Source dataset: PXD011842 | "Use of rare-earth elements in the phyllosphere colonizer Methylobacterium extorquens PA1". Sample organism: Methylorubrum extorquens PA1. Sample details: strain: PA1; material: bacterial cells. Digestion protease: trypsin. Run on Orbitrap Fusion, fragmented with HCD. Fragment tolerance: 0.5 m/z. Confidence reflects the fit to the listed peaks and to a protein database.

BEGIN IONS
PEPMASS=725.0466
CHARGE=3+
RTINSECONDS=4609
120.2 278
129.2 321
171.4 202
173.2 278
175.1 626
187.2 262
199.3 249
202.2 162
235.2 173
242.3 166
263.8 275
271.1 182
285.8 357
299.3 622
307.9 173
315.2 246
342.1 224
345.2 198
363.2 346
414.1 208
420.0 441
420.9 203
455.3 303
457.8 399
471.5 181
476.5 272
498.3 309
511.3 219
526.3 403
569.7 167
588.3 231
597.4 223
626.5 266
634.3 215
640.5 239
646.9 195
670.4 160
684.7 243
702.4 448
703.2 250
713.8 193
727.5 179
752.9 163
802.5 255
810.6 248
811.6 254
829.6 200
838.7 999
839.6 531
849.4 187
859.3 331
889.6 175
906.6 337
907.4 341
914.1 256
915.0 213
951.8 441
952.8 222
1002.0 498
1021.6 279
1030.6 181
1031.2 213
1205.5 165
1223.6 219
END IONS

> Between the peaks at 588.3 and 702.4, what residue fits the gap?
The step is 114.1; asparagine (N) has residue mass 114.0 and matches it.

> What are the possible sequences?
RAAGVAAQLLSNDGFNGWGIR [99%]

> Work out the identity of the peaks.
{"b9": 838.7, "y1": 175.1, "b3": 299.3, "b9 isotope": 839.6, "y6": 702.4, "b9^2+": 420.0, "b10": 951.8, "b6": 526.3, "b8^2+": 363.2, "y8": 906.6, "a1": 129.2, "b5": 455.3, "y9": 1021.6, "y3^2+": 173.2, "Imm-F": 120.2, "b6^2+": 263.8, "b10^2+": 476.5, "a9": 810.6, "y5": 588.3, "b7": 597.4, "b10 isotope": 952.8, "y3": 345.2, "y7": 849.4, "b15-H2O^2+": 727.5}

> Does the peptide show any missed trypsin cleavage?
Missed cleavage count: 1; located after R1.